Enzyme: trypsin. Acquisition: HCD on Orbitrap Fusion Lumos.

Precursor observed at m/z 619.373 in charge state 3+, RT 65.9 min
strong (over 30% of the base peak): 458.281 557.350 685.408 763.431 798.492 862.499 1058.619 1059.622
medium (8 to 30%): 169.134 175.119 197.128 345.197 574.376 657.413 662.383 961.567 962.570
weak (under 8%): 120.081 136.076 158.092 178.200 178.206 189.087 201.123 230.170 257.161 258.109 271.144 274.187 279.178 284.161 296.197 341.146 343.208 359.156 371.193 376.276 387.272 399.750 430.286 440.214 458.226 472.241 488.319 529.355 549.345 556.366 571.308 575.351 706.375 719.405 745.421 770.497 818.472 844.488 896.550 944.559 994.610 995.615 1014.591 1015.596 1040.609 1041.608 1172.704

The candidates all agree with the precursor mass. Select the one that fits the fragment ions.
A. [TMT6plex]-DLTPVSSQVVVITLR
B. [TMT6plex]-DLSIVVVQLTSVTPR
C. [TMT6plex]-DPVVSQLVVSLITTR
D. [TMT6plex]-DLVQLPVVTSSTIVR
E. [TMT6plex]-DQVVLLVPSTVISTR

(D)

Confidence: 99%
Fragment assignments:
- 158.092: y1-NH3
- 169.134: PV-CO internal
- 175.119: y1
- 189.087: TS internal
- 197.128: PV internal
- 201.123: VT internal
- 230.170: tag ion
- 257.161: y2-NH3
- 274.187: y2
- 296.197: PVV internal
- 345.197: b1
- 387.272: y3
- 430.286: a2
- 458.281: b2
- 488.319: y4
- 529.355: a3
- 557.350: b3
- 571.308: PVVTSS internal
- 575.351: y5
- 657.413: a4
- 662.383: y6
- 685.408: b4
- 745.421: y7-H2O
- 763.431: y7
- 770.497: a5
- 798.492: b5
- 844.488: y8-H2O
- 862.499: y8
- 961.567: y9
- 962.570: y9 13C
- 994.610: b7
- 1040.609: y10-H2O
- 1058.619: y10